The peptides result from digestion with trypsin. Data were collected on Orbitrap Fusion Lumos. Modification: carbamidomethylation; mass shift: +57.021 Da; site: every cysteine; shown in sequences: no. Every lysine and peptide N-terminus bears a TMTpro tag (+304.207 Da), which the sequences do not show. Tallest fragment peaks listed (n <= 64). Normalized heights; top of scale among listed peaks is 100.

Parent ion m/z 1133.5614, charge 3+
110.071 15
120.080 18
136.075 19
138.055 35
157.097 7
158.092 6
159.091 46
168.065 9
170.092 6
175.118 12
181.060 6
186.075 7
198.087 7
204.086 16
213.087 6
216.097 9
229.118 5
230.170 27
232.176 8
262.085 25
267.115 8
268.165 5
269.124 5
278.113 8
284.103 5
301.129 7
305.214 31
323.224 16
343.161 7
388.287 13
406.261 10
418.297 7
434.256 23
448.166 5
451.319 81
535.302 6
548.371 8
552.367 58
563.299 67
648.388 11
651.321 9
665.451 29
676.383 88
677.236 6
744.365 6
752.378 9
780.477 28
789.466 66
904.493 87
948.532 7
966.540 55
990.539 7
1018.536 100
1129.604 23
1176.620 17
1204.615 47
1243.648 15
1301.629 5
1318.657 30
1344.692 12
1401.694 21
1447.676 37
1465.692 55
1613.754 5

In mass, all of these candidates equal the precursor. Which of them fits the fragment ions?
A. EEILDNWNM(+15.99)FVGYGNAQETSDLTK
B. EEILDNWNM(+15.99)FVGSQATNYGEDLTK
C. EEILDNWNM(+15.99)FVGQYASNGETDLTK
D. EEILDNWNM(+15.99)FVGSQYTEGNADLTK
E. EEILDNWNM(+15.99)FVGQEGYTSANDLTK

Answer: B

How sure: confident, 99%
Fragment ions: 451.319 y1+; 552.367 y2+; 665.451 y3+; 780.477 y4+; 966.540 y6+; 1129.604 y7+; 1243.648 y8+; 1344.692 y9+; 434.256 b1+; 563.299 b2+; 676.383 b3+; 789.466 b4+; 904.493 b5+; 1018.536 b6+; 1204.615 b7+; 1318.657 b8+; 1465.692 b9+; 948.532 y6-H2O+; 1301.629 b8-NH3+; 1401.694 b9-CH4SO+; 1447.676 b9-H2O+; 406.261 a1+; 535.302 a2+; 648.388 a3+; 990.539 a6+; 1176.620 a7+; 157.097 VG internal; 198.087 SQ-H2O internal; 216.097 SQ internal; 229.118 LD internal; 262.085 NM(+15.99) internal; 278.113 NY internal; 301.129 NW internal; 343.161 LDN internal; 448.166 WNM(+15.99) internal; 120.080 F immonium; 136.075 Y immonium; 159.091 W immonium; 305.214 intact tag